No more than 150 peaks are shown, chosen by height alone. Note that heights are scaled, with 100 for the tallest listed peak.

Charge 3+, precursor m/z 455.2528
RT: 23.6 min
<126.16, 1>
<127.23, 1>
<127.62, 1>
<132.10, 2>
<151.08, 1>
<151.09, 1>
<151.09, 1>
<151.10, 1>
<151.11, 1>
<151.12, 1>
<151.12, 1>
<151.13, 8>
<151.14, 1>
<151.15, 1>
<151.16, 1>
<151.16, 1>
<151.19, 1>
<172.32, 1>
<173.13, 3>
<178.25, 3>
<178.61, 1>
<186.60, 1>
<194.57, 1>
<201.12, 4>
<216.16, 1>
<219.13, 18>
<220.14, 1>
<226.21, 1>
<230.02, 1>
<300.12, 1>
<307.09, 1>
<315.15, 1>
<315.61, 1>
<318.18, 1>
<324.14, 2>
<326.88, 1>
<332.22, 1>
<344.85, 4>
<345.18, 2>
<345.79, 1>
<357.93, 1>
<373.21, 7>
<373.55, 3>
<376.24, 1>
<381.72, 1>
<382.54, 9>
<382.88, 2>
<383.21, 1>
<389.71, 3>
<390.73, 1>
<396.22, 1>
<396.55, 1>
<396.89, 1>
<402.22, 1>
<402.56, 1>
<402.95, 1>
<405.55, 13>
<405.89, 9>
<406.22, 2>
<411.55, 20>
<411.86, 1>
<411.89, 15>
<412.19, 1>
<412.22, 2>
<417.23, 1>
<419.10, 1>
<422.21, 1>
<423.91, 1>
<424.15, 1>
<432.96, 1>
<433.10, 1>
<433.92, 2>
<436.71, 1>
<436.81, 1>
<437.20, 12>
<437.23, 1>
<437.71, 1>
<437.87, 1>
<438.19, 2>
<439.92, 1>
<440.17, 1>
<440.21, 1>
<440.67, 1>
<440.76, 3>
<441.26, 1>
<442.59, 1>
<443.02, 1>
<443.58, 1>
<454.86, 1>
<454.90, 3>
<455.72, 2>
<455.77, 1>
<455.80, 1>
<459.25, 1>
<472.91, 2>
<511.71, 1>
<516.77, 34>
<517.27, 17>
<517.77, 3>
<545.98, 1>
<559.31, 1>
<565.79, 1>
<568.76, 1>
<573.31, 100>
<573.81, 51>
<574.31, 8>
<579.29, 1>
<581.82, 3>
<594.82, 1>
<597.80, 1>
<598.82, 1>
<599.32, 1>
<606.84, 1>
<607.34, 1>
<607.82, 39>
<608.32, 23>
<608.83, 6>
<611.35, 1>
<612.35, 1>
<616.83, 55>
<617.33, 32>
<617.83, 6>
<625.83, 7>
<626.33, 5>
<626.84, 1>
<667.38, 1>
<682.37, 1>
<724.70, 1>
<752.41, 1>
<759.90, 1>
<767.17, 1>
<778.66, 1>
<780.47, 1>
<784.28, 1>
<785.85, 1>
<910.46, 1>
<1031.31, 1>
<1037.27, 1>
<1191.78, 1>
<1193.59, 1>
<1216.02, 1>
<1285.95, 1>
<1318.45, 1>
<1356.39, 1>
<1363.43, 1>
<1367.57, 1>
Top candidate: IPRRQEHDISL
Conf.: 0.99
Formula: C58H98N20O18; Share of listed intensity explained: 67%; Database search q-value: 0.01; Protein match: Symplekin (SYMPK, Q92797); Residues: 203-213; Observed mass: 1362.737 Da; Order taken from the database: P2-E6
Peak labels:
b9²⁺	573.31
b10²⁺	616.83
b9²⁺ isotope	573.81
b10-H2O²⁺	607.82
b8²⁺	516.77
b10²⁺ isotope	617.33
b10-H2O²⁺ isotope	608.32
y2	219.13
b8²⁺ isotope	517.27
b9²⁺ 2nd isotope	574.31
y10²⁺	625.83
b10-H2O²⁺ 2nd isotope	608.83
b10²⁺ 2nd isotope	617.83
y10²⁺ isotope	626.33
y2-H2O	201.12
b8²⁺ 2nd isotope	517.77
y1	132.10
b7²⁺	459.25
y2 isotope	220.14
b6²⁺	390.73
b6-H2O²⁺	381.72
y3	332.22
y10²⁺ 2nd isotope	626.84

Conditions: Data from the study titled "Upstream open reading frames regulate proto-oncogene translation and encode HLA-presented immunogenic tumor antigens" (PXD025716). Sample origin: Homo sapiens. Sample details: material: CD34-enriched hematopoietic progenitor cells from mobilized blood; clinical group: benign (no hematological malignancy); extract: HLA class I peptides (W6/32 immunoaffinity); method: nano-LC-MS/MS, Orbitrap Fusion Lumos, CID, positive. Which protease was used? None; the peptides were measured undigested. Ions fragmented via CID.